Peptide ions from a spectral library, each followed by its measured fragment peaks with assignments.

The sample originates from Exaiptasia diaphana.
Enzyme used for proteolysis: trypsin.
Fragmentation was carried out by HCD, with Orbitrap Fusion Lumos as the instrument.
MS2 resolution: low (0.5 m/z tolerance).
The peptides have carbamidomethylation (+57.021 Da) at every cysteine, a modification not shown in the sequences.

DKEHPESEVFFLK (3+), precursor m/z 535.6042
120.0 / 62 [imm. F]
129.0 / 42 [y1-H2O]
130.1 / 22
136.1 / 21
143.1 / 25
147.0 / 28 [y1]
159.1 / 14
171.1 / 22
175.1 / 14
183.1 / 15
187.1 / 33 [b3 2+]
191.1 / 13
199.1 / 18
215.2 / 18
226.1 / 12 [b2-H2O]
227.1 / 12
233.1 / 14
242.0 / 19
244.1 / 13 [b2]
258.1 / 100
260.1 / 20 [y2]
266.1 / 12
286.1 / 27
288.2 / 13
294.2 / 30
371.2 / 14
407.2 / 18 [y3]
421.6 / 16
463.1 / 20
463.9 / 14
482.2 / 13
484.2 / 17
493.2 / 13 [b4-NH3]
506.2 / 12
510.1 / 26 [b4]
512.2 / 14
516.9 / 15
518.1 / 18
520.2 / 37
526.3 / 21 [b9 2+]
527.2 / 19
530.2 / 16
548.5 / 38 [y9 2+]
570.3 / 12
571.3 / 17
577.0 / 15
581.2 / 15
597.3 / 13
602.3 / 12
644.2 / 17
663.3 / 15
681.4 / 14 [y11 2+]
685.3 / 17
715.4 / 20
722.3 / 45
786.3 / 79
810.6 / 15
811.5 / 34
852.3 / 25
856.4 / 22
869.4 / 17 [y7]
870.3 / 12
901.5 / 38
972.4 / 18
Reliability: 99%

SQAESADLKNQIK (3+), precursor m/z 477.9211
129.1 / 46 [y1-H2O]
130.1 / 19
131.1 / 10
143.1 / 13
147.1 / 22 [y1]
159.0 / 32
173.1 / 14
175.1 / 29
183.1 / 11
187.1 / 15
199.1 / 13 [b2-NH3]
201.0 / 14
216.1 / 14 [b2]
226.0 / 10
234.2 / 12
244.1 / 11
252.2 / 17
270.1 / 17 [b3-NH3]
301.5 / 10
303.2 / 12
307.0 / 10
357.9 / 11
372.3 / 16 [y6 2+]
385.1 / 10
392.0 / 23
399.2 / 34 [b4-NH3]
400.2 / 12 [b4-NH3 isotope]
416.3 / 23 [b4]
420.8 / 30
427.7 / 10
446.2 / 10
452.3 / 12
456.5 / 11
465.7 / 14 [b9 2+ or y8 2+]
468.4 / 11
469.5 / 12
471.5 / 22
472.1 / 18 [parent-H2O 3+]
503.3 / 100 [b5]
504.2 / 31 [b5 isotope]
509.0 / 14 [y9 2+]
528.2 / 35
529.2 / 17
555.2 / 12
584.3 / 12
585.2 / 24
586.3 / 15
600.3 / 10
602.3 / 26
603.3 / 12
608.5 / 17
609.4 / 10
647.3 / 15
657.5 / 18
658.4 / 11
699.3 / 12
714.3 / 36
715.2 / 17
716.3 / 22
717.4 / 10
743.3 / 24
828.3 / 59
829.3 / 32
830.3 / 10
Reliability: 95%

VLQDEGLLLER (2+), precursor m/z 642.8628
120.0 / 27
129.1 / 36
130.0 / 15
133.0 / 16
136.0 / 23
147.0 / 15
157.1 / 15 [y1-H2O]
159.1 / 16
175.1 / 27 [y1]
185.2 / 55 [a2]
187.1 / 16
200.0 / 21
201.0 / 18
213.0 / 27 [b2]
228.1 / 15
231.1 / 17
242.1 / 15
244.1 / 20
249.1 / 42
250.1 / 15
277.1 / 43
278.1 / 17
345.2 / 16
346.1 / 15
417.2 / 22 [y3]
429.2 / 21
441.2 / 19
447.4 / 16
462.2 / 16
504.3 / 17
509.2 / 15
512.2 / 18 [y4-H2O]
526.1 / 18
527.6 / 39
528.4 / 23
530.3 / 23 [y4]
531.2 / 16
549.2 / 44
550.3 / 35
551.3 / 16
626.2 / 17
662.3 / 38
663.3 / 39
700.4 / 41 [y6]
701.4 / 18 [y6 isotope]
733.3 / 41
734.3 / 51
735.4 / 23
829.4 / 30 [y7]
830.3 / 15 [y7 isotope]
876.3 / 15
893.4 / 51
894.3 / 100
895.3 / 46
939.4 / 19
944.4 / 71 [y8]
945.4 / 29 [y8 isotope]
973.4 / 16
1007.4 / 36
1008.4 / 18
1055.4 / 27 [y9-NH3]
1056.4 / 19 [y9-NH3 isotope]
1072.4 / 54 [y9]
1073.4 / 26 [y9 isotope]
Reliability: 99%

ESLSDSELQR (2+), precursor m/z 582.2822
129.1 / 44
130.1 / 13
136.0 / 14
143.1 / 36
147.0 / 12
157.0 / 29 [y1-H2O]
159.0 / 11
171.0 / 13
173.1 / 21
175.1 / 31 [y1]
185.1 / 15
187.1 / 12
199.1 / 30 [b2-H2O]
201.1 / 15
217.1 / 18 [b2]
266.1 / 11
271.1 / 13
284.0 / 26
301.1 / 12
303.1 / 20 [y2]
312.1 / 14 [b3-H2O]
369.2 / 15
376.2 / 11
399.1 / 13 [b4-H2O or y3-NH3]
416.2 / 27 [y3]
417.2 / 10
468.3 / 11
469.0 / 14
483.4 / 11
518.2 / 11
537.2 / 13
541.3 / 26
542.3 / 14
543.6 / 11
545.2 / 16 [y4]
546.2 / 11
548.3 / 17
565.1 / 18
573.5 / 30 [parent-H2O 2+]
574.2 / 16
577.2 / 18
614.3 / 11 [y5-H2O]
615.3 / 11
632.3 / 53 [y5]
633.3 / 20 [y5 isotope]
634.4 / 12
671.4 / 15
685.3 / 11
732.4 / 12
747.2 / 48 [y6]
748.2 / 25
749.5 / 17
750.3 / 13
751.3 / 70
752.3 / 27
755.3 / 15
773.2 / 11
781.9 / 18
816.3 / 13 [y7-H2O]
834.3 / 100 [y7]
835.3 / 46 [y7 isotope]
836.3 / 13
947.3 / 21 [y8]
948.4 / 17 [y8 isotope]
Reliability: 99%

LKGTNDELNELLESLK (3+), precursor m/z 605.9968
120.1 / 5
129.1 / 13 [y1-H2O]
130.1 / 4
143.2 / 66
147.1 / 5 [y1]
159.0 / 4
175.1 / 6
188.1 / 16
226.1 / 5
242.1 / 4
244.1 / 4
254.1 / 6
271.1 / 4 [a3]
299.2 / 18 [b3]
347.1 / 8 [y3]
357.2 / 4
380.0 / 4
383.1 / 6 [b4-NH3]
417.2 / 4
422.3 / 4
428.1 / 21
476.2 / 11 [y4]
477.2 / 4 [y4 isotope]
488.2 / 12
493.2 / 4 [b9 2+]
496.2 / 4 [b5-H2O]
512.8 / 9
513.7 / 4
541.2 / 12
558.0 / 4
559.3 / 27
575.3 / 4
589.3 / 28 [y5]
590.2 / 10 [y5 isotope]
591.5 / 5
598.1 / 6
629.3 / 6 [b6]
630.3 / 4
672.3 / 28
687.3 / 5
688.3 / 4
702.4 / 16 [y6]
703.4 / 7 [y6 isotope]
729.3 / 9
758.3 / 14 [b7]
759.3 / 6
785.4 / 33
786.4 / 9
787.4 / 5
831.4 / 11 [y7]
832.4 / 5 [y7 isotope]
842.4 / 6
871.3 / 6 [b8]
872.3 / 4 [b8 isotope]
896.4 / 4
899.4 / 5
914.4 / 100
915.5 / 10
945.4 / 15 [y8]
946.4 / 8 [y8 isotope]
985.4 / 7 [b9]
1025.4 / 16
1042.4 / 46
1043.5 / 6
Reliability: 99%